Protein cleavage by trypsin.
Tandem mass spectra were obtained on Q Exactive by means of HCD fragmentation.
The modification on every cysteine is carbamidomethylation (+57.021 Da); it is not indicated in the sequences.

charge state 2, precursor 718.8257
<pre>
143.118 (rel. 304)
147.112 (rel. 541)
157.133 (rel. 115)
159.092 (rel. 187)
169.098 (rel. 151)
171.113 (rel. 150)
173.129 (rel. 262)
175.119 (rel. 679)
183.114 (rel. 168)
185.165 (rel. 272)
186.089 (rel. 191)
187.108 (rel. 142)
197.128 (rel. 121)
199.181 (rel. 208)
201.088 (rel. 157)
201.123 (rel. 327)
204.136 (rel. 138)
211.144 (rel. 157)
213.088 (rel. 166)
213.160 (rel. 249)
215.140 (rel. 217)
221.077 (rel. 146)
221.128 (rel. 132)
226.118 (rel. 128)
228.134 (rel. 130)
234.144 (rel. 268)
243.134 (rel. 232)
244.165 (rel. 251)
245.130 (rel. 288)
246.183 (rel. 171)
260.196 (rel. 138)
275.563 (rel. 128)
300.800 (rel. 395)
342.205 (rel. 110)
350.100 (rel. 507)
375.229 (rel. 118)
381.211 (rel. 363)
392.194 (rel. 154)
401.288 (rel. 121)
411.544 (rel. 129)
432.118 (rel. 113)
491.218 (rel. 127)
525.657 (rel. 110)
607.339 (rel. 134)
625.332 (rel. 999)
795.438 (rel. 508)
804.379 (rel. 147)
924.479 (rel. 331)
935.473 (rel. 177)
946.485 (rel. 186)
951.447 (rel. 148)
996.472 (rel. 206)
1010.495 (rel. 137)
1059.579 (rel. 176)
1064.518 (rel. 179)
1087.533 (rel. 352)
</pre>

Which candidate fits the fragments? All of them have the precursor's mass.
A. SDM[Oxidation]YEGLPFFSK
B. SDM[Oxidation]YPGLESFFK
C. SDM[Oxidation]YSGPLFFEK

Answer: A (SDM[Oxidation]YEGLPFFSK).

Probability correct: 0.99
Fragment matches:
147.11 y1
234.14 y2
350.10 b3
381.21 y3
392.19 int PFF
625.33 y5
795.44 y7
924.48 y8
1087.53 y9